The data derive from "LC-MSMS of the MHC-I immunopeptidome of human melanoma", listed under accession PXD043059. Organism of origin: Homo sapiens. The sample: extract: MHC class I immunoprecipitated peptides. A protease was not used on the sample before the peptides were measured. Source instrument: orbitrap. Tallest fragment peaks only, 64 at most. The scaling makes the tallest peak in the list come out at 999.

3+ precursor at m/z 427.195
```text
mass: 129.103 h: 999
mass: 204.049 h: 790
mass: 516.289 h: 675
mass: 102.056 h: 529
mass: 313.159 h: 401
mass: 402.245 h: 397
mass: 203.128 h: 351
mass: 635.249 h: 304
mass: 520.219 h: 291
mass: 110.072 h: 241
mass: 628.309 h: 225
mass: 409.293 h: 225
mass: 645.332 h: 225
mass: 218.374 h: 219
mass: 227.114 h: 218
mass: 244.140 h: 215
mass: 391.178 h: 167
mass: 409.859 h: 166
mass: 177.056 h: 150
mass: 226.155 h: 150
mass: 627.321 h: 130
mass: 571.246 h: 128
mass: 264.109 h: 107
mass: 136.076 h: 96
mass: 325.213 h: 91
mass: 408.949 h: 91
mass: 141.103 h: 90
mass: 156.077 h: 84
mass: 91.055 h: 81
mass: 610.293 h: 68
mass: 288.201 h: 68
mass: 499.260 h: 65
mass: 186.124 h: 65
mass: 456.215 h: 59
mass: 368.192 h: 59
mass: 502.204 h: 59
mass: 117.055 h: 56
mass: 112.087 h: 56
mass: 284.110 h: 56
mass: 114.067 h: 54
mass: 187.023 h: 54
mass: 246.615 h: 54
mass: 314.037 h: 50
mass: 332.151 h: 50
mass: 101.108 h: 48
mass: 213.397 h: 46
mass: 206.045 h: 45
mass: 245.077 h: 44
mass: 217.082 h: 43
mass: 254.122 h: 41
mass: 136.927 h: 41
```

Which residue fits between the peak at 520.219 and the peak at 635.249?
The difference is 115.030, which corresponds to aspartate (D), residue mass 115.027.

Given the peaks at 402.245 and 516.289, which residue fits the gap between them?
The step is 114.044; asparagine (N) has residue mass 114.043 and matches it.

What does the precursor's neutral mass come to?
It comes to 1278.563 Da, via (m/z − 1.00728) × 3.

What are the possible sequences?
SRM(ox)EDENNRL, probability 0.99

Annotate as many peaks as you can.
516.289  y4
102.056  imm E
402.245  y3
635.249  b5
520.219  b4
628.309  y5-NH3
645.332  y5
227.114  b2-NH3
244.140  b2
391.178  b3
627.321  y5-H2O
571.246  b5-CH4SO
288.201  y2
499.260  y4-NH3
502.204  b4-H2O
112.087  imm R-NH3